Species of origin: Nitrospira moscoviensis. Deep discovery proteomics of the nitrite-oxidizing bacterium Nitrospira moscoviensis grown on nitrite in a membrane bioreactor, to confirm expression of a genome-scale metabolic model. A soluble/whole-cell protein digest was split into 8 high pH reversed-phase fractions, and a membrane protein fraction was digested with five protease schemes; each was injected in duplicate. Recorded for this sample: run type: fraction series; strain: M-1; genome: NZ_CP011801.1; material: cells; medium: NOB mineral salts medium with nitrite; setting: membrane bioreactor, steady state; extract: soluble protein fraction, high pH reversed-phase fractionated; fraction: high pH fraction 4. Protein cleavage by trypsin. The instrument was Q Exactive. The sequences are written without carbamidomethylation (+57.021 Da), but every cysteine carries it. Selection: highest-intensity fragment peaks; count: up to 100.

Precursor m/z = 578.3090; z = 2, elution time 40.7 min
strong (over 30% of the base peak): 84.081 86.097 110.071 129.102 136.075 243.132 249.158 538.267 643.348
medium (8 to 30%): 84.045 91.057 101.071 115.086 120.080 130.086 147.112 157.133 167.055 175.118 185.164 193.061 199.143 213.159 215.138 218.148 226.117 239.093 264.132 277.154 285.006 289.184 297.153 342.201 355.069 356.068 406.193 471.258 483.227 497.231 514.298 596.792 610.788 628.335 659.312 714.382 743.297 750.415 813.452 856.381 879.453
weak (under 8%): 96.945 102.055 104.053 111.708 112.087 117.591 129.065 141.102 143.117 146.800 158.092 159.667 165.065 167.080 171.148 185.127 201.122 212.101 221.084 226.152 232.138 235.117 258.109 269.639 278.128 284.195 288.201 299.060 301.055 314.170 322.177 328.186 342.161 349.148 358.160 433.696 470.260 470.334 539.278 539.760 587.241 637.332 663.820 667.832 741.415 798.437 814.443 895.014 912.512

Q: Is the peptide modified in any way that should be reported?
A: Negative.

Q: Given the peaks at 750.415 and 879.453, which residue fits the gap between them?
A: A difference of 129.038 is observed; it matches glutamate (E), residue mass 129.043.

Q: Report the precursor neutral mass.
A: 1154.603 Da [(m/z − 1.00728) × 2].

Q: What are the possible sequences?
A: YLELVPHER [98%]

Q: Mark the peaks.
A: 84.045 imm. E-H2O, 86.097 imm. L/I, 102.055 imm. E, 110.071 imm. H, 112.087 imm. R-NH3, 136.075 imm. Y, 158.092 y1-NH3, 175.118 y1, 249.158 a2, 269.639 y4 2+, 277.154 b2, 406.193 b3, 538.267 y4, 637.332 y5, 750.415 y6, 879.453 y7
Likely co-fragmented peptide: IEVVAPGVNTR, charge 2, m/z 577.83; its peaks: 243.132 b2, 342.201 b3, 643.348 y6, 714.382 y7, 813.452 y8, 912.512 y9